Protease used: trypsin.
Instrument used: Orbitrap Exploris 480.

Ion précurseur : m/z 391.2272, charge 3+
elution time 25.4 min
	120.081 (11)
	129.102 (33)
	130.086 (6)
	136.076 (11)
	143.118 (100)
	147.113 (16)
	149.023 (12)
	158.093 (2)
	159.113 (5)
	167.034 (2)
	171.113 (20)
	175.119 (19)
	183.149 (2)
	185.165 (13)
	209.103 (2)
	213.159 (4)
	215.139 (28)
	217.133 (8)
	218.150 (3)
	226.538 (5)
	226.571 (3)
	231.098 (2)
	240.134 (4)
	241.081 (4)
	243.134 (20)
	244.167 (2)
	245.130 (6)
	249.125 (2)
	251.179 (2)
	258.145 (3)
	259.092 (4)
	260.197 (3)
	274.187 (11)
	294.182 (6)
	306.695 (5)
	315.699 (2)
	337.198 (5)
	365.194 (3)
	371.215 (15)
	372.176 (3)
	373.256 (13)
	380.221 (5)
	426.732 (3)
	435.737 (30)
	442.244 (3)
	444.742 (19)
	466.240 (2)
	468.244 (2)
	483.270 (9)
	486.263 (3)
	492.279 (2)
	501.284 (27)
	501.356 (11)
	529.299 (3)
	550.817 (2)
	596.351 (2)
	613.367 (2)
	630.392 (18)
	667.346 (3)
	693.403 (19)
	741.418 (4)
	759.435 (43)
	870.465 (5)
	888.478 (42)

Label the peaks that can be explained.
175.119  y1 +R
274.187  y2 +V
373.256  y3 +V
501.356  y4 +K
251.179  y4++
630.392  y5 +E
315.699  y5++
759.435  y6 +E
380.221  y6++
888.478  y7 +E
444.742  y7++
501.284  y8++ +I
550.817  y9++ +V
171.113  b2 +AV
158.093  y1-NH3
613.367  y5-NH3
306.695  y5-H2O++
741.418  y6-H2O
371.215  y6-H2O++
870.465  y7-H2O
435.737  y7-H2O++
492.279  y8-H2O++
143.118  a2
185.165  internal VI-CO
213.159  internal VI
215.139  internal IE-CO
231.098  internal EE-CO
240.134  internal EK-H2O
241.081  internal EE-H2O
243.134  internal IE
258.145  internal EK
259.092  internal EE
372.176  internal IEE

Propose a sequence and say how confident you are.
AVIEEEKVVR (99%)

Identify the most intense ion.
The identity of the m/z 143.118 peak is a2: the first 2 residues (AV), charge 1+, minus CO.

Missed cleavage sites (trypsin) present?
1, after K7.

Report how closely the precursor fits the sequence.
Theoretical m/z = 391.2276, thus error = -0.9 ppm.